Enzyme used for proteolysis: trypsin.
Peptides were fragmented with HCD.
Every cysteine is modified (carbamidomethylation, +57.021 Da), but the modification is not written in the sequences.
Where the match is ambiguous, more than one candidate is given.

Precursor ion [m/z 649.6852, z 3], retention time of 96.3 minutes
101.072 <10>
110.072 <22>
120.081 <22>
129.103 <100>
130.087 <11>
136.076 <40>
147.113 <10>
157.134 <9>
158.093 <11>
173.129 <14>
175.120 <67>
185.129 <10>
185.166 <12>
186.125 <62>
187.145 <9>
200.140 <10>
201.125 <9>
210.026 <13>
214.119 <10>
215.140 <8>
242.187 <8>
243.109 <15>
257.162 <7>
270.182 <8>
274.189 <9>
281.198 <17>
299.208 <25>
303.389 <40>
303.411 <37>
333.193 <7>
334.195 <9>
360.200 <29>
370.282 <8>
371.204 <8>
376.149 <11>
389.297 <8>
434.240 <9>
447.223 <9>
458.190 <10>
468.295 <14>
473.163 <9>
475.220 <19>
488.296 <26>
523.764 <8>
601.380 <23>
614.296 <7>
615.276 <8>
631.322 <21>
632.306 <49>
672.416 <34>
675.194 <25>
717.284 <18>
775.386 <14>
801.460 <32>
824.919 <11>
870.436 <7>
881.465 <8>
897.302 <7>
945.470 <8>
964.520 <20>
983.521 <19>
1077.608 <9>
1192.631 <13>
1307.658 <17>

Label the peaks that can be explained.
  175.120 y1 +R
  360.200 y3 +AN
  488.296 y4 +K
  601.380 y5 +L
  672.416 y6 +A
  801.460 y7 +E
  964.520 y8 +Y
  1077.608 y9 +L
  1192.631 y10 +D
  1307.658 y11 +D
  775.386 y13++ +NQ
  824.919 y14++ +V
  881.465 y15++ +I
  186.125 b2 +GK
  299.208 b3 +I
  870.436 b8
  983.521 b9 +L
  158.093 y1-NH3
  281.198 b3-H2O
  157.134 int AL-CO
  185.129 int AL
  200.140 int KA
  214.119 int VN
  242.187 int KI
  243.109 int NQ
  473.163 int NQDD
  101.072 immonium Q
  136.076 immonium Y

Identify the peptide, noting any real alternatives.
GKIVNQDDLYEALKANR, near certain

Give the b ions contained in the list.
b2, b3, b8 and b9.

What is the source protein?
Glyoxylate reductase/hydroxypyruvate reductase (CG9331-RA, C6TP73), residues 290 to 306 (shared; other genes: 1).

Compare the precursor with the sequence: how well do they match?
Calc. m/z 649.6813, error +6.0 ppm.